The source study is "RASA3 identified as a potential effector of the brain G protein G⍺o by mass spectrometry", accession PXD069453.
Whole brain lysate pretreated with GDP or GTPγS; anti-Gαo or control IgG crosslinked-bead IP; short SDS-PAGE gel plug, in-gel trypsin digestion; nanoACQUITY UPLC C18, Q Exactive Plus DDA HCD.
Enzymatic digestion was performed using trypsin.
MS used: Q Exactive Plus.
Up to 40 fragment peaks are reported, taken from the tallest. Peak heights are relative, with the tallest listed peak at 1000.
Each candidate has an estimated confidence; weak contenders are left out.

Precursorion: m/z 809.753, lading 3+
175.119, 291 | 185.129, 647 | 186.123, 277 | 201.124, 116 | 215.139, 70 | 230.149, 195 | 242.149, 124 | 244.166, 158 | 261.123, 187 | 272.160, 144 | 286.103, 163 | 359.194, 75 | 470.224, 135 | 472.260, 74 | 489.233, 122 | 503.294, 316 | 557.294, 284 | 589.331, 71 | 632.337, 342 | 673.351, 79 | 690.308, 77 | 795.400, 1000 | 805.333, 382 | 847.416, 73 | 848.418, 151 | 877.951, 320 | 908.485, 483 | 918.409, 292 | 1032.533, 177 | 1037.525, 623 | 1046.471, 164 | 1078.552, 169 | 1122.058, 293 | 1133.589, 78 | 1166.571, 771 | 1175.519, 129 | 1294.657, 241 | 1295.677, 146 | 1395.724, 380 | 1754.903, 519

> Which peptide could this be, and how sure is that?
1. ALSSEGKPYVTKEELYQ(+0.98)NLTR: fairly high

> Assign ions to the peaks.
  175.12 y(1)
  185.13 b(2)
  186.12 y(3)-H2O 2+
  201.12 internal LS
  215.14 internal LT
  230.15 internal TK
  244.17 a(3)
  261.12 internal PY
  272.16 b(3)
  359.19 b(4)
  470.22 b(5)-H2O
  503.29 y(4)
  589.33 internal PYVTK
  632.34 y(5)
  673.35 b(7)
  795.40 y(6)
  877.95 y(14) 2+
  908.49 y(7)
  1032.53 b(10)
  1037.53 y(8)
  1078.55 y(18) 2+
  1122.06 y(19) 2+
  1133.59 b(11)
  1166.57 y(9)
  1294.66 y(10)
  1395.72 y(11)
  1754.90 y(14)

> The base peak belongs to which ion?
The ion y(6) gives the peak at m/z 795.400; it corresponds to the last 6 residues (YQNLTR), charge 1+.

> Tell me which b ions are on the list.
b2, b3, b4, b7, b10 and b11.

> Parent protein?
Spectrin alpha chain, non-erythrocytic 1 (Sptan1, P16546), residues 2415 to 2435.

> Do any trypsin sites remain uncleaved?
The number of missed sites is 1: after K12.